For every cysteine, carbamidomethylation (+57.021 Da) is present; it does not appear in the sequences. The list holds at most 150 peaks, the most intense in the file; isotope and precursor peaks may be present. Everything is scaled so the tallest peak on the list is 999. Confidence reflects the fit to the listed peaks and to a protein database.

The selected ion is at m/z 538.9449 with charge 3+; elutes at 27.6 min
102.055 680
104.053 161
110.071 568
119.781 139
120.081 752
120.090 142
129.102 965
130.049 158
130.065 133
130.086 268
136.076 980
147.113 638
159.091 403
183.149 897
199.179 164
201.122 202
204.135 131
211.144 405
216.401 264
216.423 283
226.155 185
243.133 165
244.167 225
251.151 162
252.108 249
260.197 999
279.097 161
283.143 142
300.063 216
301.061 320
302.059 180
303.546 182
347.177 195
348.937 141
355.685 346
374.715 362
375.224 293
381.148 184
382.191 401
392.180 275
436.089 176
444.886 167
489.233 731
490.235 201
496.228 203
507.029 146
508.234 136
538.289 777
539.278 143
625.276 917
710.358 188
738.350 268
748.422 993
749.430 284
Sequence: MIHNELEPIYDLK
Confidence in the match: firm, 99%
Monoisotopic mass: 1613.8123 Da; Error: +0.3 ppm; Explained intensity: 52%; Backbone bonds with an ion: 7 of 12; Protein: Chaperone DnaK (H312_03534, A0A059EWH9); Taxon: Anncaliia algerae; Neutral mass: 1613.813 Da; Order taken from the database: M1-H3, L6-E7, P8-Y10
Explained peaks:
- 102.055: imm(E)
- 104.053: imm(M)
- 110.071: imm(H)
- 129.102: y1-H2O+
- 130.086: y1-NH3+
- 136.076: imm(Y)
- 147.113: y1+
- 260.197: y2+
- 374.715: y6++
- 375.224: y3+
- 382.191: b3+
- 392.180: internal IYD
- 489.233: internal PIYD
- 490.235: internal PIYD isotope
- 496.228: b4+
- 625.276: b5+
- 748.422: y6+
- 749.430: y6+ isotope

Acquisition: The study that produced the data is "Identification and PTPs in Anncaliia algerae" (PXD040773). The specimen is from Anncaliia algerae. The protease used was trypsin. The instrument in this experiment was Q Exactive HF; ions were fragmented by HCD.